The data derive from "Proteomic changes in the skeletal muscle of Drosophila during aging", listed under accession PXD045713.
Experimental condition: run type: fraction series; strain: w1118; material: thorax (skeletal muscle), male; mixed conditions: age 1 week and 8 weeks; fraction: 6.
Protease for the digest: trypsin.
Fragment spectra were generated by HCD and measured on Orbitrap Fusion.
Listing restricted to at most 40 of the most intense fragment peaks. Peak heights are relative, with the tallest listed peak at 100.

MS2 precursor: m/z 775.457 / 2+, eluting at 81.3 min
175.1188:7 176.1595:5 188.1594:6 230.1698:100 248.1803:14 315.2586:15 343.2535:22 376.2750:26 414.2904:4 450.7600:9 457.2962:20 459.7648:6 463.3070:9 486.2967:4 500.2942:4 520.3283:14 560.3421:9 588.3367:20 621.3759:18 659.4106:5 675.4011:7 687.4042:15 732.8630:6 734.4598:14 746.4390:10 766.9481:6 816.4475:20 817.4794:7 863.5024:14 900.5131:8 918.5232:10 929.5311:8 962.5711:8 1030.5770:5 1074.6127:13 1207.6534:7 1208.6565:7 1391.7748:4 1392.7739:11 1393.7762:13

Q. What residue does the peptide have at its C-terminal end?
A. Lysine (K).

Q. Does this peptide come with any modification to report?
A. Yes - a TMT 6/10/11-plex tag on the N-terminus and a TMT 6/10/11-plex tag on K10.

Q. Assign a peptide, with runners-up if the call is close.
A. [TMT6plex]-LNMVELTGSK[TMT6plex]
How sure: confident

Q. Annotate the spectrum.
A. 230.17 is whole tag; 315.26 is a1; 343.25 is b1; 376.28 is y1; 457.30 is b2; 463.31 is y2; 520.33 is y3; 560.34 is a3; 588.34 is b3; 621.38 is y4; 659.41 is a4; 687.40 is b4; 734.46 is y5; 816.45 is b5; 863.50 is y6; 929.53 is b6; 962.57 is y7; 1030.58 is b7; 1207.65 is y9; 1208.66 is y9 13C

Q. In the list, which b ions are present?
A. b1, b2, b3, b4, b5, b6 and b7.

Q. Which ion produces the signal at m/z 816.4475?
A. m/z 816.4475 = b5; the first 5 residues (LNMVE), charge 1+.

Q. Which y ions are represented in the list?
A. y1, y2, y3, y4, y5, y6, y7 and y9.

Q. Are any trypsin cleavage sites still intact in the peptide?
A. None.